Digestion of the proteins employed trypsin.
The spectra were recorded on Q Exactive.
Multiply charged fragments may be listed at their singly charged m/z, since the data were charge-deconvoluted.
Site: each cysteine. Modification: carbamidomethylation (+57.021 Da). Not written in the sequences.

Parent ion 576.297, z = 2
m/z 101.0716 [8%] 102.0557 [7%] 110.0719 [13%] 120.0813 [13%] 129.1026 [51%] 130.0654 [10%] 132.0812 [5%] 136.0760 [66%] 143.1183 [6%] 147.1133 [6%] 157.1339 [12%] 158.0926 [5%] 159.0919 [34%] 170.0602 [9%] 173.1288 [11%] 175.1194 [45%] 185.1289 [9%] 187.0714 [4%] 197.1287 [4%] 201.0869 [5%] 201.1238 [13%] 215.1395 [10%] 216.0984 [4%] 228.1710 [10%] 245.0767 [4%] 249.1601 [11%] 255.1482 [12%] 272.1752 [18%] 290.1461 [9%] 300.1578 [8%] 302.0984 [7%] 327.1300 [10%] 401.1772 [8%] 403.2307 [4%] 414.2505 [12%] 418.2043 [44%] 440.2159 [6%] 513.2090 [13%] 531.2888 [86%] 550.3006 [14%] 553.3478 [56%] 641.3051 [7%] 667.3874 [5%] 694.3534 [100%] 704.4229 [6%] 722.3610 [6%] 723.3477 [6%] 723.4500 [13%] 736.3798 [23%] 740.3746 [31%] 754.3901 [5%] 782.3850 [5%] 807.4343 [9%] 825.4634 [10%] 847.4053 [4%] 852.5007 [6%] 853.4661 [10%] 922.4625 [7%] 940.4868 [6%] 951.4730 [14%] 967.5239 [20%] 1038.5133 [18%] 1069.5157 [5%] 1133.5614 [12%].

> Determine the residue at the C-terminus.
The residue is arginine (R).

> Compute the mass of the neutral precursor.
(m/z − 1.00728) × 2 = 1150.579 Da.

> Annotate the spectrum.
y1 at 175.1194; imm W at 159.0919; y5 at 736.3798; y7 at 951.4730; y4 at 550.3006; imm F at 120.0813; b2 at 201.1238; a2 at 173.1288; imm Q at 101.0716; imm E at 102.0557; y1-NH3 at 158.0926; y6-NH3 at 847.4053; y3 at 403.2307

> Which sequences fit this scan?
LSSQWFVER 0.99

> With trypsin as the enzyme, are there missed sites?
Missed cleavages: none.

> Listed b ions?
b2.

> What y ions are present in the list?
y1, y3, y4, y5 and y7.

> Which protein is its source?
Metal-binding domain-containing protein (TB927.1.750, Q4GZE3), residues 1064 to 1072.